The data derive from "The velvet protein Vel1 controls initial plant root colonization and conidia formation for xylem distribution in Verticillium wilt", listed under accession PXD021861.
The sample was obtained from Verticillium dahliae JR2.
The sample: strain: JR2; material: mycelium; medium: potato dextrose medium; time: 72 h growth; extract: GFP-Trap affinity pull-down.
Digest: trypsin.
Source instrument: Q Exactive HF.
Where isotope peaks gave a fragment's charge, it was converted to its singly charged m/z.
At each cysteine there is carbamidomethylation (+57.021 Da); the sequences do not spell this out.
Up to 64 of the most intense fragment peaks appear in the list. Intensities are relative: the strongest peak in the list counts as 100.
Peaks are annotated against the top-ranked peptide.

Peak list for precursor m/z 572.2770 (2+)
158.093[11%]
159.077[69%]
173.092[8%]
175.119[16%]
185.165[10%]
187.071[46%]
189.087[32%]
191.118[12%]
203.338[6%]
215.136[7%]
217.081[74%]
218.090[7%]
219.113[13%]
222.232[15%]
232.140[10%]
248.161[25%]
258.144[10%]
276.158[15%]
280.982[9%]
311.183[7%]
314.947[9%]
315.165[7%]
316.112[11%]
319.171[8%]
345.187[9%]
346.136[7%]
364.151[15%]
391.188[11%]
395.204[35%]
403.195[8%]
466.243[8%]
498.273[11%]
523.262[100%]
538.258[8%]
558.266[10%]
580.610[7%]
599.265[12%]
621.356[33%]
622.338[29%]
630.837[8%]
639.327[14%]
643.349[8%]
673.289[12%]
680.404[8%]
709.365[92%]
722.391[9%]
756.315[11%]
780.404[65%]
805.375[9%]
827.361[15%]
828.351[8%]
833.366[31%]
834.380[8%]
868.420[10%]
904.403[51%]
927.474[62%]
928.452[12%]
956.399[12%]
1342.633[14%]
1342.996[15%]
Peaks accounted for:
y1-NH3	158.093
int(AS)	159.077
y1	175.119
a2	189.087
int(FA-CO)	191.118
b2	217.081
int(FA)	219.113
y2	232.140
int(ASV)	258.144
int(ASVG)	315.165
y3	319.171
b3-H2O	346.136
b3	364.151
y4	466.243
y5	523.262
y6	622.338
y7	709.365
y8	780.404
y9	927.474
Leading candidate: SEFASVGFSGR, 99%
Elemental formula: C50H74N14O17
Explained intensity: 53%
Backbone bonds with an ion: 9 of 10
Protein match: DUF1682 domain-containing protein (BJF96_g9128, A0A2J8EDF4)
Location: 118-128
Observed mass: 1142.539 Da
Order taken from the database: S1-E2